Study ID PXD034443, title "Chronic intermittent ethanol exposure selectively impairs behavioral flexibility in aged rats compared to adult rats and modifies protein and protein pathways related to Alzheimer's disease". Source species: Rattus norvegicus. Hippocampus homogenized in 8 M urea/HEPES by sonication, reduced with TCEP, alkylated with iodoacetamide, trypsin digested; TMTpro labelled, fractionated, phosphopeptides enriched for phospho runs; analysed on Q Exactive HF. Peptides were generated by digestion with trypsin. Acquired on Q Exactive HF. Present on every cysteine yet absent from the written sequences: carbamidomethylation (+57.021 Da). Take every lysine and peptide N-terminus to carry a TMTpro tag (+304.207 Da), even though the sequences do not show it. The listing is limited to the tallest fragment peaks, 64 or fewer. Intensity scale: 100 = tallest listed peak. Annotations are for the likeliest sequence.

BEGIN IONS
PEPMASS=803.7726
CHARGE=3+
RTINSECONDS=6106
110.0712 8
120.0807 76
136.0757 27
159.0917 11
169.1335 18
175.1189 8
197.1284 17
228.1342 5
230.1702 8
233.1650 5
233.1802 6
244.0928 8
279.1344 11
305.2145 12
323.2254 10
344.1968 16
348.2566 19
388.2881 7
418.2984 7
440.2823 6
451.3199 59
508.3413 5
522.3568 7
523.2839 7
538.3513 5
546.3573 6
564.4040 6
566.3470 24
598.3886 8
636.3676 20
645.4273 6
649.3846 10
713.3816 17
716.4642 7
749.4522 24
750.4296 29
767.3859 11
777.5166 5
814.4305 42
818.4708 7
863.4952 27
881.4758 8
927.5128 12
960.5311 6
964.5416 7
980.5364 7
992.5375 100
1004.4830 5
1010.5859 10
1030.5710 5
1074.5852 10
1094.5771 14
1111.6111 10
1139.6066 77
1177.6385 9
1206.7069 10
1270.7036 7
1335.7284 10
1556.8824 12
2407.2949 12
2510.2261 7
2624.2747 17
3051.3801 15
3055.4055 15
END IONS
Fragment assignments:
ion	m/z
y1	451.3199
y2	566.3470
y3	713.3816
y4	814.4305
y5	927.5128
y6	1074.5852
y8	1270.7036
b1	523.2839
b2	636.3676
b3	749.4522
b4	863.4952
b5	992.5375
b6	1139.6066
b8	1335.7284
y3-64	649.3846
y4-64	750.4296
y6-64	1010.5859
y8-64	1206.7069
a5	964.5416
a6	1111.6111
internal PV-28	169.1335
internal PV	197.1284
internal LN	228.1342
internal NE	244.0928
internal FPV	344.1968
immonium F	120.0807
immonium W	159.0917
cleaved tag	305.2145
Candidate: W(+31.99)LLNEFPVFITM(+15.99)DK, strong
PTMs: dioxidation on W1 and oxidation on M12
Elemental formula: C101[13C]14H175N19[15N]4O30S
Precursor error: +0.5 ppm
Explained intensity: 67%
Bonds covered: 12 of 13
Precursor neutral mass: 2408.296 Da